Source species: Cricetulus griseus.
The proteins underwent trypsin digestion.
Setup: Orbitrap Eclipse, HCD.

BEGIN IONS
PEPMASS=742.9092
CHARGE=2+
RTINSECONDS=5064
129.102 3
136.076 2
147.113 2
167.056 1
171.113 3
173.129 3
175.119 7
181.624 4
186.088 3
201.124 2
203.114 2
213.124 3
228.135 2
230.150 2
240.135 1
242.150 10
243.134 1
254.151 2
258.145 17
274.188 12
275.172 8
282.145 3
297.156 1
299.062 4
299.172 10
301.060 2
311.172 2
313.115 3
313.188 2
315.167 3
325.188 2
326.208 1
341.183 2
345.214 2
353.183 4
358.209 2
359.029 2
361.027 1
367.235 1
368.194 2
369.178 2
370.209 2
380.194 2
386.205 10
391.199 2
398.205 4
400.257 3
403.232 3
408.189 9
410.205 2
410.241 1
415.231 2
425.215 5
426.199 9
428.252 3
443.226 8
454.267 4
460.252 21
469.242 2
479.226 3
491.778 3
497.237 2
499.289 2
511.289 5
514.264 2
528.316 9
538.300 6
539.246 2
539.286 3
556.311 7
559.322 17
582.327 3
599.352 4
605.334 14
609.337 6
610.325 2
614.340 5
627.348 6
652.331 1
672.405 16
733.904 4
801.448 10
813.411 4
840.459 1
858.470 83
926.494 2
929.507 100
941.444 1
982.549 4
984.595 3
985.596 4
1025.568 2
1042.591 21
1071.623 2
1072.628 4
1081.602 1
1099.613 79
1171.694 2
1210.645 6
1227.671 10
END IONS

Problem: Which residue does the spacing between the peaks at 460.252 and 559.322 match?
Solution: The peaks are 99.070 apart, matching valine (V) with residue mass 99.068.

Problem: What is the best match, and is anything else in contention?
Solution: SGLQGLAGEIVGEVR
Certainty: 99%

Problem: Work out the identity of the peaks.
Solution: y1 = 175.119 | y2 = 274.188 | y3 = 403.232 | y4 = 460.252 | y5 = 559.322 | y6 = 672.405 | y7 = 801.448 | y8 = 858.470 | y9 = 929.507 | y10 = 1042.591 | y11 = 1099.613 | y12 = 1227.671 | y12++ = 614.340 | b3 = 258.145 | b4 = 386.205 | b5 = 443.226 | b6 = 556.311 | b7 = 627.348 | b9 = 813.411 | b10 = 926.494 | b11 = 1025.568 | y8-H2O = 840.459 | y11-H2O = 1081.602 | y12-NH3 = 1210.645 | y12-H2O++ = 605.334 | b3-H2O = 240.135 | b4-H2O = 368.194 | b4-NH3 = 369.178 | b5-H2O = 425.215 | b5-NH3 = 426.199 | b6-H2O = 538.300 | b6-NH3 = 539.286 | b7-H2O = 609.337 | b7-NH3 = 610.325 | a3 = 230.150 | a4 = 358.209 | a5 = 415.231 | a6 = 528.316 | a7 = 599.352 | parent-H2O++ = 733.904 | GL internal = 171.113 | QG internal = 186.088 | LQ internal = 242.150 | EI internal = 243.134 | GLQ internal = 299.172 | QGLA internal = 370.209

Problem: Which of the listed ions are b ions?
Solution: b3, b4, b5, b6, b7, b9, b10 and b11.

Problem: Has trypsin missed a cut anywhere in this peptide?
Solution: The peptide contains none.

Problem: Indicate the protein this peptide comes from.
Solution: Regulator of microtubule dynamics protein 3 (Rmdn3, A0A8C2MC83), residues 113 to 127; number of other genes with the same peptide: 1.